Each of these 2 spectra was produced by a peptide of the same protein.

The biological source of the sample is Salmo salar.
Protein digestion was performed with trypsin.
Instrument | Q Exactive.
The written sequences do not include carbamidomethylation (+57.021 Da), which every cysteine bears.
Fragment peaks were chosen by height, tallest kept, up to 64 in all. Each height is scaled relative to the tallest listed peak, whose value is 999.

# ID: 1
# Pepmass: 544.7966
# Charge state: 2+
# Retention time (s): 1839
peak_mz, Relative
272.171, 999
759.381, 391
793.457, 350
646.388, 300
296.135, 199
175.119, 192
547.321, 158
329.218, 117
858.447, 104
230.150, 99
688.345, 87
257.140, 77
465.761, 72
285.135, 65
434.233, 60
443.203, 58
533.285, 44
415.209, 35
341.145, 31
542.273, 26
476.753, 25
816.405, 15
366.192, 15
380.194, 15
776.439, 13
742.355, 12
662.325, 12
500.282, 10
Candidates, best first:
1. TGHFVLASTR: 99%
Ion assignments: 175.119 y1, 434.233 y4, 547.321 y5, 646.388 y6, 793.457 y7, 465.761 y8++, 296.135 b3, 443.203 b4, 542.273 b5, 415.209 a4

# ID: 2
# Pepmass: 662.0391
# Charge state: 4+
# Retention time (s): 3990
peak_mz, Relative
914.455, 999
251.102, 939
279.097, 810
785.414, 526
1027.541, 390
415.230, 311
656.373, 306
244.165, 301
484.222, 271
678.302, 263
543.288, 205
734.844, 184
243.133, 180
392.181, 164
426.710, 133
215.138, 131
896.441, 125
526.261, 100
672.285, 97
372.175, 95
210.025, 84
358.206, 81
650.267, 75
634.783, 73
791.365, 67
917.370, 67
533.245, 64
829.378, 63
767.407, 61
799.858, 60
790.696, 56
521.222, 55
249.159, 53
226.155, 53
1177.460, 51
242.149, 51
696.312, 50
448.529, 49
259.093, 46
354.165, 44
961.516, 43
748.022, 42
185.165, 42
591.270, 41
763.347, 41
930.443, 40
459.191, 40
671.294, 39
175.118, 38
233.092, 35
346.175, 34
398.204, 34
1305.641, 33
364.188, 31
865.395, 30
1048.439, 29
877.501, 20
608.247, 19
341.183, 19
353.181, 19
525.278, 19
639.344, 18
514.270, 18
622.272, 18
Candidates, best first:
1. CDEERLNMELSSVDDRYPTCR: 99%
Ion assignments: 175.118 y1, 533.245 y4, 696.312 y5, 426.710 y6++, 484.222 y7++, 591.270 y9++, 634.783 y10++, 678.302 y11++, 734.844 y12++, 790.696 y19+++, 917.370 b7, 459.191 b7++, 1177.460 b9

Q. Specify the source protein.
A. NAD(P)(+)--arginine ADP-ribosyltransferase (LOC106602776, A0A1S3RFN6).

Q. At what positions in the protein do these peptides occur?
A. CDEERLNMELSSVDDRYPTCR (27-47), TGHFVLASTR (182-191).

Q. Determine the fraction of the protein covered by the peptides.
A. The sequence coverage is 31 of 272 residues, equal to 11%.